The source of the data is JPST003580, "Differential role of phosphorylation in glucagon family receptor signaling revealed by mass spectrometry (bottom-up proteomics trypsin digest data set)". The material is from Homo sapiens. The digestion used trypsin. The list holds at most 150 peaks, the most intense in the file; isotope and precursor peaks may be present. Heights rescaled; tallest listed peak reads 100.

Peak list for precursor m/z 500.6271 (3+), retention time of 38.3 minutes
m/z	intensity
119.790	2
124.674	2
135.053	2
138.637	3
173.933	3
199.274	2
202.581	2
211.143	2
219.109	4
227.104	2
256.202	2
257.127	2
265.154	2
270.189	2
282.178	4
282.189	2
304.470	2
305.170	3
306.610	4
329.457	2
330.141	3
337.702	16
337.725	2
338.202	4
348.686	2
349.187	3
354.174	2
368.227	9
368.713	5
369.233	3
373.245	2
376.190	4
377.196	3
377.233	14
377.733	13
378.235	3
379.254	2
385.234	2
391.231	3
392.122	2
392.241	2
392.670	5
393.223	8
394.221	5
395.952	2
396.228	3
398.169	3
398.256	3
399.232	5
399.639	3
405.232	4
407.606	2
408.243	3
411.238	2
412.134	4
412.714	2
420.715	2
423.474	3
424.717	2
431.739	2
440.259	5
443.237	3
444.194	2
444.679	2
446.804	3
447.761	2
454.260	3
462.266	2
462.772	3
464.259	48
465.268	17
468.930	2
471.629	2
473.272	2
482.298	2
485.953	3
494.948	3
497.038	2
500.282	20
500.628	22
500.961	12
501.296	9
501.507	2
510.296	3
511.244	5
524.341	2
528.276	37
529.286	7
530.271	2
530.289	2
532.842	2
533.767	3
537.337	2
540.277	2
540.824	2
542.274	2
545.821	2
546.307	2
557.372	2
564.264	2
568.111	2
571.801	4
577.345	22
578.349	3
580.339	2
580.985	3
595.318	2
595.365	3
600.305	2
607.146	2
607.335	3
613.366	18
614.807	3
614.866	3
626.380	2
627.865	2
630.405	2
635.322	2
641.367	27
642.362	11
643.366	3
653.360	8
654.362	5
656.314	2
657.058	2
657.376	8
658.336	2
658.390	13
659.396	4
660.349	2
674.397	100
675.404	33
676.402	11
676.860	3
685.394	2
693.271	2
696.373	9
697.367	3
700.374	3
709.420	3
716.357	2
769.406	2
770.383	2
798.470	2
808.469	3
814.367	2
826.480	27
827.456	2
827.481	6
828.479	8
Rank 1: LREELK[+57.0215]PIAFAR
Chance of being right: 90%
Formula: C68H114N20O18
Error: -1.7 ppm
Matched intensity: 56%
Backbone bonds with an ion: 9 of 11
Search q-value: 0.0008
Source protein: Lipoamide acyltransferase component of branched-chain alpha-keto acid dehydrogenase complex, mitochondrial (DBT, P11182)
Protein's organism: Homo sapiens
Precursor neutral mass: 1498.859 Da
Order not fixed by the main ion series: L1-R2, A11-R12
Fragment annotation: 393.223 [y3], 464.259 [y4], 577.345 [y5], 674.397 [y6], 337.702 [y6 2+], 270.189 [b2], 399.232 [b3], 528.276 [b4], 641.367 [b5], 826.480 [b6], 462.266 [b7 2+], 627.865 [b10 2+], 376.190 [y3-NH3], 657.376 [y6-NH3], 607.335 [y10-NH3 2+], 511.244 [b4-NH3], 808.469 [b6-H2O], 405.232 [b6-NH3 2+], 510.296 [b8-NH3 2+], 545.821 [b9-NH3 2+], 500.282 [a4], 613.366 [a5], 494.948 [precursor-NH3 3+], 500.628 [precursor 3+], 211.143 [PI internal], 282.178 [PIA internal], 338.202 [y6 2+ M+1], 462.772 [b7 2+ M+1], 500.961 [precursor 3+ M+1], 501.296 [precursor 3+ M+2], 578.349 [y5 M+1], 675.404 [y6 M+1], 676.402 [y6 M+2], 827.481 [b6 M+1]